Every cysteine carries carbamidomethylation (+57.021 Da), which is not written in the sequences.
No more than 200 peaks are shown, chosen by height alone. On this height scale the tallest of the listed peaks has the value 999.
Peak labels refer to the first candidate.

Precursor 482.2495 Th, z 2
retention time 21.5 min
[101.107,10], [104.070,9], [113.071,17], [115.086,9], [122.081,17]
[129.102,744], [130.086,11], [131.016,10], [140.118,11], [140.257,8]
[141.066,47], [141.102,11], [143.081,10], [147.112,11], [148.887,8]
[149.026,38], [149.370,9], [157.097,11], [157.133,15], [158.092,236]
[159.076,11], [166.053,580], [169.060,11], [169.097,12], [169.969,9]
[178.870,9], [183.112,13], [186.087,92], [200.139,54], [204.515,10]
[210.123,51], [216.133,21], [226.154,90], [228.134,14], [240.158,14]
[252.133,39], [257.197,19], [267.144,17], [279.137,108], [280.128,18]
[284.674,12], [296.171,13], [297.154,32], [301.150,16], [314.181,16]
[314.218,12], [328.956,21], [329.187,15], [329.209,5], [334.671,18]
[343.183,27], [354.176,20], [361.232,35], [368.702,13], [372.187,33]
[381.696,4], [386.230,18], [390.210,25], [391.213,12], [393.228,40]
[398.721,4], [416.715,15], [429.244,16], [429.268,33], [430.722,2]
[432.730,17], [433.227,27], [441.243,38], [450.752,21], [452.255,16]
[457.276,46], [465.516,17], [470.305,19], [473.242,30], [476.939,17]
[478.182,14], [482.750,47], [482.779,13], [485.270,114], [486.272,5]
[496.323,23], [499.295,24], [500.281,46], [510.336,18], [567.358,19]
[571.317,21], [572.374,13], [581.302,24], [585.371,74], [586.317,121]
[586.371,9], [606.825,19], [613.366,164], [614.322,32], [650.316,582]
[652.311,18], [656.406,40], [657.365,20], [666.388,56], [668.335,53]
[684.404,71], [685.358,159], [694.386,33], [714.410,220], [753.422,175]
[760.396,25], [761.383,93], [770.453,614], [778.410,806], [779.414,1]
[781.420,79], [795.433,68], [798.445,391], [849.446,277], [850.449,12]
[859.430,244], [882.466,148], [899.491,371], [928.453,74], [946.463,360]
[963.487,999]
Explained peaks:
y1: 166.053
y2: 279.137
y5++: 297.154
y6: 650.316
y7: 778.410
y8: 849.446
b2: 186.087
b3: 314.181
b5: 499.295
b6: 614.322
b7: 685.358
b7++: 343.183
b8: 798.445
y6-CH4SO: 586.317
y7-CH4SO: 714.410
y7-H2O: 760.396
y7-NH3: 761.383
y8-NH3++: 416.715
b2-NH3: 169.060
b3-H2O: 296.171
b4-NH3: 354.176
b7-NH3: 668.335
b7-NH3++: 334.671
b8-NH3: 781.420
a2: 158.092
a7: 657.365
a8: 770.453
precursor-H2O++: 473.242
precursor: 963.487
internal GKD: 301.150
internal KGK: 314.218
internal GKDA: 372.187
internal KGKD: 429.244
imm K: 101.107
y7 iso1: 779.414
y8 iso1: 850.449
Putative IDs:
  NAKGKDAIM[Oxidation] 99%
Modified residues: oxidation on M9; Chemical formula: C39H70N12O14S; Precursor mass error: -1.1 ppm; Backbone bonds with an ion: 8 of 8; Source protein: Syntaxin-binding protein 3 (STXBP3, O00186); Location: 166-174; Observed mass: 962.484 Da; Residues the ladder does not order: none

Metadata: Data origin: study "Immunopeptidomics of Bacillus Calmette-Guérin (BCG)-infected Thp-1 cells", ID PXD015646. The study looks for mycobacterial peptides presented by HLA molecules on THP-1 macrophages infected with BCG, to find new tuberculosis vaccine antigens. HLA class I (W6/32) peptides were eluted from infected cells under several conditions (live or heat-killed BCG, with or without IFN-gamma plus anti-IL10, harvested at 1 or 7 days). Each sample was split into two HPLC fraction pools. The sample: organism: Homo sapiens infected with Mycobacterium bovis BCG; strain: THP-1; material: macrophage-like cells (PMA-differentiated); treatment: infection with BCG-GFP; extract: HLA class I-bound peptides (W6/32 immunoprecipitation); fraction: pooled odd HPLC fractions. Enzyme field: none; sample not digested. The instrument was Orbitrap Fusion Lumos.